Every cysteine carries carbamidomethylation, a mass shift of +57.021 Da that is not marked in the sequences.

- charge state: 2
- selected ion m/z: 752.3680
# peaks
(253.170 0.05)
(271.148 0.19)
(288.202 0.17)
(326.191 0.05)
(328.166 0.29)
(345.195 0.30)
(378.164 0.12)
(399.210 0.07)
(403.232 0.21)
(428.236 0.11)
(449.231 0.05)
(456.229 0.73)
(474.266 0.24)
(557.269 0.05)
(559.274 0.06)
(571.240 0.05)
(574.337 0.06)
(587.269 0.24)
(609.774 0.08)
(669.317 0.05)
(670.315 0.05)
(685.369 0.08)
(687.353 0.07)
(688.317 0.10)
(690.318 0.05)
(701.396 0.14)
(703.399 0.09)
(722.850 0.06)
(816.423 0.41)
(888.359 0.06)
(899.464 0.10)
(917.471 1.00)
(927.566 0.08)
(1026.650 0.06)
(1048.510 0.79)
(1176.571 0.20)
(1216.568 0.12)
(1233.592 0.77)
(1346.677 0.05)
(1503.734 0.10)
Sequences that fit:
1. [+26.0157]-MLGQMTDQVADLR - 90%
Mods: an acetaldehyde adduct on the N-terminus; Calculated monoisotopic mass: 1502.7221 Da; Mass error: -0.5 ppm; Matched intensity: 80%; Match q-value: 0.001; Protein: Vinculin (VCL, P18206); Position in protein: 327-339; Neutral mass: 1502.721 Da
Ions assigned:
917.47,y8
1048.51,y9
1233.59,y11
456.23,b4
816.42,y7
328.17,b3
587.27,b5
474.27,y4
403.23,y3
1176.57,y10
271.15,b2
288.20,y2
701.40,y6
1216.57,y11-NH3
428.24,a4
688.32,b6
1503.73,p
899.46,y8-H2O
559.27,a5
1346.68,y12

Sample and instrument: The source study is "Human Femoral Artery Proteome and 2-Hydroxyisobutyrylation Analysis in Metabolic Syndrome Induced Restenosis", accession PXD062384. The specimen is from Homo sapiens. Digestion enzyme: trypsin. The mass spectrometer was timsTOF Pro. The software merged each recognised isotope cluster into one peak at charge 1.